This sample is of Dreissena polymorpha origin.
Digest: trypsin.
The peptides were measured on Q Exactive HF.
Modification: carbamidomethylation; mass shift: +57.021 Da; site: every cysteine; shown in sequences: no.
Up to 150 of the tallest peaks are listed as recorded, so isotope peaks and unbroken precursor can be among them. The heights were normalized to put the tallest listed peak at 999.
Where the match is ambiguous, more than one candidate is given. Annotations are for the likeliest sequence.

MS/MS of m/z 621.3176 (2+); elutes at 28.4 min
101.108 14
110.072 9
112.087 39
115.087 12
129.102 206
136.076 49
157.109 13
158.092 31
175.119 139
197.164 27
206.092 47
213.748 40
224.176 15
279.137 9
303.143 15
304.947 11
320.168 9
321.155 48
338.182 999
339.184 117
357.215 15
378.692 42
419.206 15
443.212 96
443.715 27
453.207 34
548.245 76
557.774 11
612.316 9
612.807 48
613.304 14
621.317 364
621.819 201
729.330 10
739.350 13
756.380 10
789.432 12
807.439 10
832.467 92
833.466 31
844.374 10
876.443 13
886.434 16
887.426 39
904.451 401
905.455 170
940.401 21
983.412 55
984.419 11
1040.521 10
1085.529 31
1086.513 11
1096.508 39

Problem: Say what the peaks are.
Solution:
175.119	y1
338.182	y2
453.207	y3
756.380	y5
378.692	y5++
443.212	y6++
357.215	b3
789.432	b6
904.451	b7
157.109	y1-H2O
158.092	y1-NH3
321.155	y2-NH3
739.350	y5-NH3
983.412	y7-NH3
1096.508	y8-NH3
224.176	b2-H2O
886.434	b7-H2O
887.426	b7-NH3
101.108	a1
612.316	p-H2O++
612.807	p-NH3++
621.317	p++
419.206	int(FRD)
548.245	int(DEFR)
112.087	immonium R-NH3
136.076	immonium Y
339.184	y2 isotope
443.715	y6++ isotope
613.304	p-NH3++ isotope
621.819	p++ isotope
905.455	b7 isotope
984.419	y7-NH3 isotope

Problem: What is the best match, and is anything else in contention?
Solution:
* KLDEFRDYR: firm, 99%

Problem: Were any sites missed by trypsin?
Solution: The number of missed sites is 2: after K1 and R6.